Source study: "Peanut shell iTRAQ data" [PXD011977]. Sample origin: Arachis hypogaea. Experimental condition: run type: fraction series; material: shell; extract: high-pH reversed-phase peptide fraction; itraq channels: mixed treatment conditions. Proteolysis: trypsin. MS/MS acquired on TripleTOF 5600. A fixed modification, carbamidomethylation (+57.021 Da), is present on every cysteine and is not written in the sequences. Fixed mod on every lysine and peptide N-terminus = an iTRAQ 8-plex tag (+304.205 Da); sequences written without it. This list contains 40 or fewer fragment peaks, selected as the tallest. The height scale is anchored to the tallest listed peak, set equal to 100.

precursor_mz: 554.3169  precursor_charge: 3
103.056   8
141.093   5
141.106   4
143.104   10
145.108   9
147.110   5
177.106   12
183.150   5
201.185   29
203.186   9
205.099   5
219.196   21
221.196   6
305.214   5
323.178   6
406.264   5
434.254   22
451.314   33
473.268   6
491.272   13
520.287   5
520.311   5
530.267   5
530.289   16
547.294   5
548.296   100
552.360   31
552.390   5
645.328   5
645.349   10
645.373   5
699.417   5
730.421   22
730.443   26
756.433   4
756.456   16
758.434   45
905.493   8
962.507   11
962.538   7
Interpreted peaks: {"a_1": 406.264, "b_1": 434.254, "y_1": 451.314, "b_2-H2O": 473.268, "b_2": 491.272, "a_3": 520.311, "b_3-H2O": 530.289, "b_3": 548.296, "y_2": 552.360, "b_4": 645.349, "y_4": 756.456, "b_5": 758.434, "b_6": 905.493, "b_7": 962.538}
Candidate: EGGPLFGFTK - 99%
Modified residues: only the fixed ones | Chemical formula: C64[13C]14H121N17[15N]2O20 | Calculated mass: 1659.9446 Da | Mass error: -9.4 ppm | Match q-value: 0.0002 | Residues whose order the peaks leave open: none